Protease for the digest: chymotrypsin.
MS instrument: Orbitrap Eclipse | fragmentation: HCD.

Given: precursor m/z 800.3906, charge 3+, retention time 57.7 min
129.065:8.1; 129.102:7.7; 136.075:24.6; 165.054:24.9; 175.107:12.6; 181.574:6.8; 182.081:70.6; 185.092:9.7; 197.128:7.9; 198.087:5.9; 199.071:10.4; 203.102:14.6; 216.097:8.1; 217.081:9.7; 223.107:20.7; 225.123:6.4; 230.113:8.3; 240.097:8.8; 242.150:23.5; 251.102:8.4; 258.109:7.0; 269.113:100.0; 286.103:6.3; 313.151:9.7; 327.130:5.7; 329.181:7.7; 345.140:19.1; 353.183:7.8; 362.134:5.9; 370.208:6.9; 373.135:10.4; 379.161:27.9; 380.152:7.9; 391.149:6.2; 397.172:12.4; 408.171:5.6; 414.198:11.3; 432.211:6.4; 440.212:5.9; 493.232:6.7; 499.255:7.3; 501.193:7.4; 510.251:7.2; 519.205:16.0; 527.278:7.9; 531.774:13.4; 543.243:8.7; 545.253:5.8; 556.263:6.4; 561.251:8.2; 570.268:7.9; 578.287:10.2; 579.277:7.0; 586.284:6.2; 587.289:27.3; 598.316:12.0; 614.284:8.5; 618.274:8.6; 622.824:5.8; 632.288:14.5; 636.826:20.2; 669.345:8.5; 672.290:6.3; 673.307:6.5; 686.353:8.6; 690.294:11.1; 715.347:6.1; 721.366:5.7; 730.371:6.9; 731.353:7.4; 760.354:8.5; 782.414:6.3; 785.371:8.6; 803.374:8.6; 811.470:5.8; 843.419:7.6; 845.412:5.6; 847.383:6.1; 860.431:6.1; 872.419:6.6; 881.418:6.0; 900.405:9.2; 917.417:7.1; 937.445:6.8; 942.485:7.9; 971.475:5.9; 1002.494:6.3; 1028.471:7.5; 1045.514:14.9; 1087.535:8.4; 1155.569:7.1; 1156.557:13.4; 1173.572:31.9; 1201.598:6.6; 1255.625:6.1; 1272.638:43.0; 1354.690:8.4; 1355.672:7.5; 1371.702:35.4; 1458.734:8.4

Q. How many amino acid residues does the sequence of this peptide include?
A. It has 21 residues.

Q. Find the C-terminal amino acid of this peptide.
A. Tyrosine [Y].

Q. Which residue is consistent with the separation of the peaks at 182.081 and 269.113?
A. Difference 87.032, in line with serine (S) (residue mass 87.032).

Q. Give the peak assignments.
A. 182.081 [y1], 269.113 [y2], 397.172 [y3], 510.251 [y4], 203.102 [b2], 432.211 [b4], 561.251 [b5], 690.294 [b6], 803.374 [b7], 917.417 [b8], 1045.514 [b9], 1173.572 [b10], 587.289 [b10(2+)], 1272.638 [b11], 636.826 [b11(2+)], 1371.702 [b12], 686.353 [b12(2+)], 1458.734 [b13], 881.418 [b16(2+)], 251.102 [y2-H2O], 379.161 [y3-H2O], 493.232 [y4-NH3], 185.092 [b2-H2O], 313.151 [b3-H2O], 414.198 [b4-H2O], 543.243 [b5-H2O], 672.290 [b6-H2O], 785.371 [b7-H2O], 900.405 [b8-NH3], 1155.569 [b10-H2O], 1156.557 [b10-NH3], 578.287 [b10-H2O(2+)], 1255.625 [b11-NH3], 1354.690 [b12-NH3], 721.366 [b13-NH3(2+)], 872.419 [b16-H2O(2+)], 175.107 [a2], 198.087 [int QS-H2O], 199.071 [int SE-H2O], 216.097 [int QS], 217.081 [int SE], 230.113 [int TQ], 240.097 [int EQ-H2O], 242.150 [int QL], 258.109 [int EQ], 327.130 [int SEQ-H2O], 329.181 [int LQS], 345.140 [int SEQ], 370.208 [int QLQ], 136.075 [immonium Y]

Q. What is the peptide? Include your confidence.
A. TTQTEELNKQVVSSSEQLQSY
Certainty: very strong, 99%

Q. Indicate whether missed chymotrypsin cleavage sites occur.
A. 2 altogether: after L7 and L18.